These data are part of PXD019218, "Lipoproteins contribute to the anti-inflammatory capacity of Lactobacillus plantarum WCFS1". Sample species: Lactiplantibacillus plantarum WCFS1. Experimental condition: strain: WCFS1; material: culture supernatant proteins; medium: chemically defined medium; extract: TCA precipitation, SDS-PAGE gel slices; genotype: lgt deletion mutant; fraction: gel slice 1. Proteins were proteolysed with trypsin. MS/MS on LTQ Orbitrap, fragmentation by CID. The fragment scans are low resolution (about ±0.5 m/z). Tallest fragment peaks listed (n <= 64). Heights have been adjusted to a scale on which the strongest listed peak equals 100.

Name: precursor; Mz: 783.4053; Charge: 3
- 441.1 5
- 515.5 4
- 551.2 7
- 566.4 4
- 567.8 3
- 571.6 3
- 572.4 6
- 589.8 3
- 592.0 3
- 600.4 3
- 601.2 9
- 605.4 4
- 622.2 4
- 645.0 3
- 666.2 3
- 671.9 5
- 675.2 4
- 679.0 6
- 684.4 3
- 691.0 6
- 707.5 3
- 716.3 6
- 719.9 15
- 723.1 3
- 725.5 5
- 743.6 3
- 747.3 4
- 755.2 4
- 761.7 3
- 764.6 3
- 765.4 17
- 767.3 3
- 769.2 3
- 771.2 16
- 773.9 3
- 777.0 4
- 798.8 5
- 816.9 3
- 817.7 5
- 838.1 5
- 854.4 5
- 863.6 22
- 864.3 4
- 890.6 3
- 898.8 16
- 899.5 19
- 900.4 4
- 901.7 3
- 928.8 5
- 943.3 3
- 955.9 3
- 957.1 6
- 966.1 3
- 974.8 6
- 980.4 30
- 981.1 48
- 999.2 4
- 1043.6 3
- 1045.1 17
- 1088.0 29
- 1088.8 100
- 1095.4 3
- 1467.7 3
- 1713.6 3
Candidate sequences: {"TASQYAYLYSGIKN[Deamidated]ADAIVNGK": 0.40, "TASQYAYLYSGIKNADAIVNGK as its M+1 isotope": 0.30}
The 1 Da shift has two readings: isotope or deamidation.
Ions assigned (first sequence): 1088.8 [y20++] | 981.1 [y18++] | 863.6 [y16++] | 899.5 [y17++] | 1045.1 [y19++] | 601.2 [y6+ or y12++] | 551.2 [b5+] | 716.3 [y7+] | 572.4 [y11++] | 622.2 [b6+] | 767.3 [b7-H2O+] | 816.9 [b15++]